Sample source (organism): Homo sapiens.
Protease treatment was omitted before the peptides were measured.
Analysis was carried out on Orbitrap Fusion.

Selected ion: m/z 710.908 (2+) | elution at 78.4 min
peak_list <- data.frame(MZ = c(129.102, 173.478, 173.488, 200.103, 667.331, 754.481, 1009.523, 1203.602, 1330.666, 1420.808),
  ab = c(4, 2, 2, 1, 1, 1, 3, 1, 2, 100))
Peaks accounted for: 667.331 (y5); 1009.523 (y8 +TLQ); 754.481 (b7); 1420.808 (p)
Best candidate: GLLKTLQKLDEY
Match confidence: 0.60
Not ruled out: something unlisted [0.40]
Neutral mass: 1419.801 Da